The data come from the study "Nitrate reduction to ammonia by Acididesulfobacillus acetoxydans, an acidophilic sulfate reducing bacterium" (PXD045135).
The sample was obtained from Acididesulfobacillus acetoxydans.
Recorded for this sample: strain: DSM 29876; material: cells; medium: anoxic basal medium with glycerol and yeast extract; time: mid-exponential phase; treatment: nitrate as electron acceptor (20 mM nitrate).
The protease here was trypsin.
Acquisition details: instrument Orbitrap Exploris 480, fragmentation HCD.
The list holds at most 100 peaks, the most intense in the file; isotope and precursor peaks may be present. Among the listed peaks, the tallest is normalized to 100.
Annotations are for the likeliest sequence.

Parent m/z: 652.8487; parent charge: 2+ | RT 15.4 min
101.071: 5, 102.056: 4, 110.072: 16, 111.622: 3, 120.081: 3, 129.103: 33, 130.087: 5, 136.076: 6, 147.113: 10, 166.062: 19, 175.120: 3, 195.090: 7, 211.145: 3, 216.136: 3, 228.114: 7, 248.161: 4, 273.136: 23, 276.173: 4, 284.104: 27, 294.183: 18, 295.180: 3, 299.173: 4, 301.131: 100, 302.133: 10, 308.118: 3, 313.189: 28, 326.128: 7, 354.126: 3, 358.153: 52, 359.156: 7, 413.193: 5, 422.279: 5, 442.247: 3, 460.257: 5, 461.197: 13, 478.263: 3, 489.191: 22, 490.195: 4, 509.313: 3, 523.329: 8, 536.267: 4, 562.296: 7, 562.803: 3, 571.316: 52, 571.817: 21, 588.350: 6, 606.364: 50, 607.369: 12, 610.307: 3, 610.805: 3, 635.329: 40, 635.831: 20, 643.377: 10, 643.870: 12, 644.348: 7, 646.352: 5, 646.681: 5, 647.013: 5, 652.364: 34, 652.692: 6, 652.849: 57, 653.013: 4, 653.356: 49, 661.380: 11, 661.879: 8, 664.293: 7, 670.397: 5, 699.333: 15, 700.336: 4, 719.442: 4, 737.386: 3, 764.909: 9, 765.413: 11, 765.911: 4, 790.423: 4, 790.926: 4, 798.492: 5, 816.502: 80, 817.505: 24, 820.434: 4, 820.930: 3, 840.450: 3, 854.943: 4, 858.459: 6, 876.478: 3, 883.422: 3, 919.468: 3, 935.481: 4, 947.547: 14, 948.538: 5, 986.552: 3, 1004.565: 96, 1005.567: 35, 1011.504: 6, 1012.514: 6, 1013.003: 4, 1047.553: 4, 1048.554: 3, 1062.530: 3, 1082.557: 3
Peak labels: 147.113 (y1), 294.183 (y2), 422.279 (y3), 509.313 (y4), 606.364 (y5), 719.442 (y6), 816.502 (y7), 947.547 (y8), 1004.565 (y9), 571.316 (y10++), 301.131 (b2), 358.153 (b3), 489.191 (b4), 699.333 (b6), 883.422 (b8), 129.103 (y1-H2O), 130.087 (y1-NH3), 276.173 (y2-H2O), 588.350 (y5-H2O), 798.492 (y7-H2O), 986.552 (y9-H2O), 273.136 (a2), 461.197 (a4), 652.849 (precursor++), 195.090 (internal HG), 211.145 (internal PL), 216.136 (internal SK), 295.180 (internal PSK-H2O), 313.189 (internal PSK), 326.128 (internal HGM), 460.257 (internal PSKF), 523.329 (internal PLPSK), 670.397 (internal PLPSKF), 110.072 (immonium H), 120.081 (immonium F), 136.076 (immonium Y), 302.133 (b2 isotope), 359.156 (b3 isotope), 490.195 (b4 isotope), 571.817 (y10++ isotope), 607.369 (y5 isotope), 653.356 (precursor++ isotope), 700.336 (b6 isotope), 817.505 (y7 isotope), 1005.567 (y9 isotope)
Top candidate: YHGMPLPSKFK
Conf.: 99%
Runners-up: none
PTMs: none
Elemental formula: C62H93N15O14S
Share of listed intensity explained: 71%
Bonds covered: 10 of 10
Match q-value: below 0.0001
Order taken from the database: none